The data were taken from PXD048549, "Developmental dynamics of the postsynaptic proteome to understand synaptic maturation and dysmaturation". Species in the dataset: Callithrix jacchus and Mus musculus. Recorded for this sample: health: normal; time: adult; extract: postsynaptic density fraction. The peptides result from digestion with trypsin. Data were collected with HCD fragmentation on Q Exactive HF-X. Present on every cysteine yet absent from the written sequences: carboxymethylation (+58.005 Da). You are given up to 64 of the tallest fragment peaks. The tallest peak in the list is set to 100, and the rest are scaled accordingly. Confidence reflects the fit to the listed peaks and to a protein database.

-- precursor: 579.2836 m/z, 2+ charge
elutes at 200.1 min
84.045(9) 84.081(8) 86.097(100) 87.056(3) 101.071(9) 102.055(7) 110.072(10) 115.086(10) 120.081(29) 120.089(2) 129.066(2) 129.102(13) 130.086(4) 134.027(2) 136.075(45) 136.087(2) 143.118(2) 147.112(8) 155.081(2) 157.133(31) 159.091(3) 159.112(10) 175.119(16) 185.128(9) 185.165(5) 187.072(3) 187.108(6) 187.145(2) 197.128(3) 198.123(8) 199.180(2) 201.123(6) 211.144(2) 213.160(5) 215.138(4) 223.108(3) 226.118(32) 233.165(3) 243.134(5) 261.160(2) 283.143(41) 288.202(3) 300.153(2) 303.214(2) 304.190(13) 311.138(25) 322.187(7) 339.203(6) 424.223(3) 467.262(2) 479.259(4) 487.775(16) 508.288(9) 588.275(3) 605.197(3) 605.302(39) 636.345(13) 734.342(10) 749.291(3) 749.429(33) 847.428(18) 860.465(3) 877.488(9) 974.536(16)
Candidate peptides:
- YFLEPGEFR (secure, 98%)
Modifications: none
Molecular formula: C56H76N12O15
Theoretical neutral mass: 1156.5553 Da
Mass error: -2.3 ppm
Matched intensity: 52%
Backbone bonds with an ion: 5 of 8
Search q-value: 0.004
Observed mass: 1156.553 Da
Peak labels: [(175.119, "y1"), (322.187, "y2"), (605.302, "y5"), (734.342, "y6"), (847.428, "y7"), (311.138, "b2"), (424.223, "b3"), (588.275, "y5-NH3"), (283.143, "a2"), (155.081, "internal PG"), (187.072, "internal GE"), (215.138, "internal LE-CO"), (233.165, "internal FL-CO"), (243.134, "internal LE"), (261.160, "internal FL"), (84.045, "immonium E-H2O"), (86.097, "immonium L/I"), (102.055, "immonium E"), (120.081, "immonium F"), (136.075, "immonium Y")]